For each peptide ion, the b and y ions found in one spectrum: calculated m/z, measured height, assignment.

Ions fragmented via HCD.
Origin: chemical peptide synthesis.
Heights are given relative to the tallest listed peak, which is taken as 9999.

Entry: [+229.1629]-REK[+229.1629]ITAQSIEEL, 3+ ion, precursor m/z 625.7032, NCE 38
m/z 132.102 I 2700 <y1>
m/z 261.145 I 300 <y2>
m/z 386.271 I 200 <b1>
m/z 390.187 I 100 <y3>
m/z 436.790 I 300 <b3^2+>
m/z 493.332 I 200 <b4^2+>
m/z 515.314 I 100 <b2>
m/z 543.855 I 600 <b5^2+>
m/z 579.374 I 1200 <b6^2+>
m/z 643.403 I 5600 <b7^2+>
m/z 686.919 I 9999 <b8^2+>
m/z 743.461 I 2700 <b9^2+>
m/z 807.983 I 4599 <b10^2+>
m/z 872.504 I 1400 <b11^2+>
m/z 1372.831 I 200 <b8>

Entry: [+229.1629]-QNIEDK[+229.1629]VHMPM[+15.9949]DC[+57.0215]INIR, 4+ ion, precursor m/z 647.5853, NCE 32
m/z 175.119 I 1100 <y1>
m/z 288.203 I 200 <y2>
m/z 358.229 I 200 <b1>
m/z 402.246 I 500 <y3>
m/z 469.215 I 200 <y7^2+>
m/z 472.272 I 600 <b2>
m/z 474.942 I 5400 <b8^3+>
m/z 515.330 I 500 <y4>
m/z 517.742 I 6801 <y8^2+>
m/z 518.622 I 1899 <b9^3+>
m/z 550.973 I 200 <b10^3+>
m/z 583.262 I 900 <y9^2+>
m/z 585.356 I 400 <b3>
m/z 586.972 I 400 <y12^3+>
m/z 593.845 I 3300 <b6^2+>
m/z 599.985 I 400 <b11^3+>
m/z 625.314 I 300 <y13^3+>
m/z 638.327 I 700 <b12^3+>
m/z 643.379 I 9999 <b7^2+>
m/z 651.791 I 200 <y10^2+>
m/z 675.361 I 1500 <y5>
m/z 691.670 I 200 <b13^3+>
m/z 711.909 I 9198 <b8^2+>
m/z 714.398 I 400 <b4>
m/z 729.365 I 200 <b14^3+>
m/z 767.379 I 200 <b15^3+>
m/z 777.429 I 4399 <b9^2+>
m/z 790.388 I 2099 <y6>
m/z 805.074 I 300 <b16^3+>
m/z 829.425 I 900 <b5>
m/z 899.473 I 100 <b11^2+>
m/z 937.423 I 700 <y7>
m/z 1034.476 I 2500 <y8>
m/z 1165.516 I 300 <y9>

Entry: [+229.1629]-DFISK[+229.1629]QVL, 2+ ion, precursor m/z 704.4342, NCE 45
m/z 132.102 I 200 <y1>
m/z 231.170 I 800 <y2>
m/z 345.197 I 9999 <b1>
m/z 492.266 I 7201 <b2>
m/z 525.323 I 1899 <b5^2+>
m/z 589.353 I 1700 <b6^2+>
m/z 605.350 I 3798 <b3>
m/z 692.382 I 1999 <b4>
m/z 716.487 I 900 <y4>
m/z 803.519 I 1100 <y5>
m/z 916.603 I 300 <y6>
m/z 1063.671 I 300 <y7>

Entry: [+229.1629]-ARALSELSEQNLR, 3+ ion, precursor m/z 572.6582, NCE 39
m/z 175.119 I 9901 <y1>
m/z 229.158 I 3601 <b2^2+>
m/z 264.676 I 1000 <b3^2+>
m/z 288.203 I 1800 <y2>
m/z 301.207 I 700 <b1>
m/z 321.218 I 700 <b4^2+>
m/z 330.177 I 300 <y5^2+>
m/z 364.734 I 1500 <b5^2+>
m/z 373.693 I 100 <y6^2+>
m/z 402.246 I 1999 <y3>
m/z 429.256 I 9999 <b6^2+>
m/z 457.308 I 300 <b2>
m/z 485.798 I 4199 <b7^2+>
m/z 528.346 I 200 <b3>
m/z 529.314 I 5297 <b8^2+>
m/z 530.305 I 6401 <y4>
m/z 593.835 I 8100 <b9^2+>
m/z 641.430 I 300 <b4>
m/z 657.864 I 6000 <b10^2+>
m/z 659.347 I 3501 <y5>
m/z 714.886 I 4799 <b11^2+>
m/z 746.379 I 9901 <y6>
m/z 771.428 I 1500 <b12^2+>
m/z 857.504 I 1500 <b6>
m/z 859.463 I 3798 <y7>
m/z 988.506 I 1100 <y8>
m/z 1075.538 I 1500 <y9>
m/z 1186.663 I 500 <b9>
m/z 1188.622 I 500 <y10>
m/z 1259.659 I 500 <y11>

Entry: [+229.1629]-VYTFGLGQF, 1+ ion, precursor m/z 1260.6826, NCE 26
m/z 294.145 I 200 <y2>
m/z 329.239 I 1999 <b1>
m/z 492.302 I 2900 <b2>
m/z 521.272 I 200 <y5>
m/z 593.350 I 3999 <b3>
m/z 668.340 I 700 <y6>
m/z 740.418 I 5600 <b4>
m/z 769.388 I 500 <y7>
m/z 797.440 I 5400 <b5>
m/z 910.524 I 9999 <b6>
m/z 932.451 I 1300 <y8>
m/z 967.545 I 4799 <b7>
m/z 1095.604 I 8300 <b8>

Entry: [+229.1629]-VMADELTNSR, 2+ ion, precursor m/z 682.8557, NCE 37
m/z 175.119 I 6596 <y1>
m/z 262.151 I 1443 <y2>
m/z 329.239 I 5668 <b1>
m/z 376.194 I 515 <y3>
m/z 460.279 I 3093 <b2>
m/z 477.242 I 1237 <y4>
m/z 531.316 I 1649 <b3>
m/z 590.326 I 3711 <y5>
m/z 646.343 I 9589 <b4>
m/z 719.368 I 8554 <y6>
m/z 775.386 I 9999 <b5>
m/z 834.395 I 1546 <y7>
m/z 888.470 I 3195 <b6>
m/z 905.432 I 2370 <y8>
m/z 989.518 I 1134 <b7>
m/z 1036.473 I 5981 <y9>
m/z 1103.560 I 619 <b8>

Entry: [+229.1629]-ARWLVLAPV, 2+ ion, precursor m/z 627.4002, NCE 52
m/z 118.086 I 100 <y1>
m/z 215.139 I 9999 <y2>
m/z 286.176 I 200 <y3>
m/z 301.207 I 1700 <b1>
m/z 378.740 I 2500 <b4^2+>
m/z 428.274 I 1100 <b5^2+>
m/z 457.308 I 3601 <b2>
m/z 484.816 I 200 <b6^2+>
m/z 643.388 I 1200 <b3>
m/z 756.472 I 2199 <b4>
m/z 855.540 I 1400 <b5>
m/z 968.624 I 300 <b6>

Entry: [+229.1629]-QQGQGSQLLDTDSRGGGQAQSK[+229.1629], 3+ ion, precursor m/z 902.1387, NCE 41
m/z 358.229 I 6699 <b1>
m/z 376.276 I 2700 <y1>
m/z 463.308 I 3401 <y2>
m/z 486.287 I 3501 <b2>
m/z 543.309 I 1899 <b3>
m/z 559.317 I 300 <y9^2+>
m/z 591.366 I 1899 <y3>
m/z 602.833 I 9999 <y10^2+>
m/z 660.347 I 400 <y11^2+>
m/z 662.403 I 2099 <y4>
m/z 671.367 I 2800 <b4>
m/z 710.871 I 3300 <y12^2+>
m/z 728.389 I 1600 <b5>
m/z 768.384 I 600 <y13^2+>
m/z 790.462 I 300 <y5>
m/z 815.421 I 1899 <b6>
m/z 824.926 I 300 <y14^2+>
m/z 872.445 I 300 <b14^2+>
m/z 881.468 I 500 <y15^2+>
m/z 904.505 I 700 <y7>
m/z 943.479 I 3300 <b7>
m/z 945.498 I 600 <y16^2+>
m/z 961.526 I 2199 <y8>
m/z 989.014 I 200 <y17^2+>
m/z 1017.524 I 500 <y18^2+>
m/z 1022.006 I 200 <b18^2+>
m/z 1056.564 I 1600 <b8>
m/z 1110.064 I 500 <y20^2+>
m/z 1169.648 I 700 <b9>
m/z 1174.094 I 700 <y21^2+>
m/z 1204.660 I 1600 <y10>
m/z 1284.675 I 1400 <b10>
m/z 1420.734 I 400 <y12>
m/z 1500.749 I 700 <b12>
m/z 1535.761 I 300 <y13>
m/z 1648.845 I 300 <y14>

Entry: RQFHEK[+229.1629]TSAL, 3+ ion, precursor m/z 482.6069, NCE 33
m/z 132.102 I 6221 <y1>
m/z 203.139 I 2888 <y2>
m/z 285.151 I 9999 <b4^2+>
m/z 349.672 I 7555 <b5^2+>
m/z 391.219 I 2000 <y4>
m/z 432.235 I 5997 <b3>
m/z 507.793 I 1111 <y7^2+>
m/z 528.301 I 7113 <b6^2+>
m/z 569.294 I 4666 <b4>
m/z 578.825 I 2222 <b7^2+>
m/z 622.341 I 5333 <b8^2+>
m/z 645.356 I 2666 <y9^2+>
m/z 657.859 I 4666 <b9^2+>
m/z 748.477 I 4220 <y5>
m/z 877.519 I 3111 <y6>

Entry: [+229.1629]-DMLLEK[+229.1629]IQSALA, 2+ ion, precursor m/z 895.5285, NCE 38
m/z 203.139 I 700 <y2>
m/z 345.197 I 8197 <b1>
m/z 476.238 I 5898 <b2>
m/z 589.322 I 7001 <b3>
m/z 594.857 I 8300 <b6^2+>
m/z 651.399 I 4899 <b7^2+>
m/z 702.406 I 3899 <b4>
m/z 715.428 I 8598 <b8^2+>
m/z 758.944 I 9999 <b9^2+>
m/z 794.463 I 5698 <b10^2+>
m/z 831.448 I 4399 <b5>
m/z 851.005 I 1999 <b11^2+>
m/z 959.609 I 1400 <y7>
m/z 1088.651 I 900 <y8>
m/z 1188.706 I 900 <b6>
m/z 1201.735 I 800 <y9>

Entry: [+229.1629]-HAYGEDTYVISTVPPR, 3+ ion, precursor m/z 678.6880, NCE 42
m/z 175.119 I 7665 <y1>
m/z 184.118 I 222 <b1^2+>
m/z 272.172 I 1777 <y2>
m/z 301.168 I 889 <b3^2+>
m/z 329.679 I 2778 <b4^2+>
m/z 367.229 I 8110 <b1>
m/z 369.224 I 9999 <y3>
m/z 394.200 I 4111 <b5^2+>
m/z 438.266 I 9110 <b2>
m/z 451.714 I 8442 <b6^2+>
m/z 468.293 I 2666 <y4>
m/z 502.238 I 3554 <b7^2+>
m/z 569.341 I 3110 <y5>
m/z 601.330 I 5224 <b3>
m/z 656.373 I 8222 <y6>
m/z 658.351 I 3222 <b4>
m/z 769.457 I 5888 <y7>
m/z 787.394 I 2556 <b5>
m/z 868.525 I 2444 <y8>
m/z 902.421 I 4443 <b6>
m/z 1003.468 I 2556 <b7>
m/z 1166.532 I 1111 <b8>

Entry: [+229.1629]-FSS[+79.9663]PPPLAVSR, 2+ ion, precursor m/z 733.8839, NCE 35
m/z 175.119 I 1999 <y1>
m/z 262.151 I 500 <y2>
m/z 361.219 I 300 <y3>
m/z 377.239 I 3100 <b1>
m/z 432.257 I 400 <y4>
m/z 464.271 I 1300 <b2>
m/z 642.393 I 500 <y6>
m/z 739.446 I 1000 <y7>
m/z 836.499 I 9999 <y8>

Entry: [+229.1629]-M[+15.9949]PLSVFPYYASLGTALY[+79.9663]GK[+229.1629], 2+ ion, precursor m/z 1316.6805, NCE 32
m/z 376.276 I 2800 <y1>
m/z 377.206 I 9999 <b1>
m/z 433.297 I 4499 <y2>
m/z 587.342 I 2500 <b3>
m/z 674.374 I 3601 <b4>
m/z 676.327 I 4099 <y3>
m/z 773.443 I 6401 <b5>
m/z 789.411 I 3300 <y4>
m/z 856.929 I 600 <y13^2+>
m/z 860.448 I 3401 <y5>
m/z 920.511 I 7499 <b6>
m/z 930.463 I 600 <y14^2+>
m/z 961.496 I 1899 <y6>
m/z 1017.564 I 500 <b7>
m/z 1018.517 I 5698 <y7>
m/z 1128.581 I 2099 <y18^2+>
m/z 1131.601 I 1800 <y8>
m/z 1180.627 I 900 <b8>
m/z 1218.633 I 4199 <y9>
m/z 1289.670 I 2900 <y10>
m/z 1343.691 I 900 <b9>
m/z 1414.728 I 900 <b10>
m/z 1452.734 I 1899 <y11>
m/z 1501.760 I 400 <b11>
m/z 1614.844 I 1200 <b12>
m/z 1615.797 I 1100 <y12>
m/z 1712.850 I 7597 <y13>
m/z 1859.918 I 2400 <y14>
m/z 1958.987 I 500 <y15>